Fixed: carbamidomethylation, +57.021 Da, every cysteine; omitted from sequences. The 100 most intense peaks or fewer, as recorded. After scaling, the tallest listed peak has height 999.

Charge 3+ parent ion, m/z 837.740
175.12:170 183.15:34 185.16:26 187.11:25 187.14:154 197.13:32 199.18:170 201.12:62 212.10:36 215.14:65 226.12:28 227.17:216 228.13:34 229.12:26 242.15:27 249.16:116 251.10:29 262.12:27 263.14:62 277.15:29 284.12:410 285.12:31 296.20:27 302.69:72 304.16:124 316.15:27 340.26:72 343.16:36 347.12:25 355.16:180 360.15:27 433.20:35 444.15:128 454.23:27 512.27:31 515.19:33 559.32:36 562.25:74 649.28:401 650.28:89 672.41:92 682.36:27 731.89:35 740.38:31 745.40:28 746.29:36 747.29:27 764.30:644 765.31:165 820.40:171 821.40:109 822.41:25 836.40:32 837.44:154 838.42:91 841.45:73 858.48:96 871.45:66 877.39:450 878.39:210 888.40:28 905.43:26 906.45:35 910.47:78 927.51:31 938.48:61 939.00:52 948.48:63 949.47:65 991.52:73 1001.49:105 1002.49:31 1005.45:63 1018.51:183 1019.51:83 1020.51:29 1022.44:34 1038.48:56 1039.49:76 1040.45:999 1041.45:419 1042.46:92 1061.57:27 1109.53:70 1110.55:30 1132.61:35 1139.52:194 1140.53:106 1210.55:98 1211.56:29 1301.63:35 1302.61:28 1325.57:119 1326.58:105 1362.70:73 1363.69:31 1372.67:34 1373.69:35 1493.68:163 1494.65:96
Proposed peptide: ILLFNAWCPADAVYLDSEEER
Chance of being right: 99%
Monoisotopic mass: 2510.1788 Da | Bond coverage: 16 of 20 | Source protein: Protein-glutamine gamma-glutamyltransferase 2 (TGM2, P21980) | Location: 136-156 | Organism: Homo sapiens | Neutral mass: 2510.198 Da
Assigned peaks:
175.12 → y1
199.18 → a2
201.12 → internal LD-CO
227.17 → b2
229.12 → internal LD
249.16 → internal YL-CO
262.12 → internal FN
263.14 → internal VY
277.15 → internal YL
284.12 → internal PAD
285.12 → internal PAD M+1
304.16 → y2
316.15 → internal LDS
340.26 → b3
347.12 → internal WC
355.16 → internal PADA
433.20 → y3
444.15 → internal CPAD
454.23 → internal PADAV
562.25 → y4
649.28 → y5
650.28 → y5 M+1
672.41 → b6
746.29 → y6-H2O
747.29 → y6-H2O M+1
764.30 → y6
765.31 → y6 M+1
858.48 → b7
877.39 → y7
878.39 → y7 M+1
1001.49 → b8-NH3
1002.49 → b8-NH3 M+1
1018.51 → b8
1019.51 → b8 M+1
1020.51 → b8 M+2
1022.44 → y8-H2O
1040.45 → y8
1041.45 → y8 M+1
1042.46 → y8 M+2
1139.52 → y9
1140.53 → y9 M+1
1210.55 → y10
1211.56 → y10 M+1
1301.63 → b11
1325.57 → y11
1326.58 → y11 M+1
1372.67 → b12
1493.68 → y13

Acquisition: The sample originates from Homo sapiens. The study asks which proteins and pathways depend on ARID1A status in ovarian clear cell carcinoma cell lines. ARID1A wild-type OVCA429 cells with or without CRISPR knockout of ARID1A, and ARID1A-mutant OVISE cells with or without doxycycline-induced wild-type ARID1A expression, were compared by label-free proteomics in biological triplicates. Precursors were fragmented using HCD.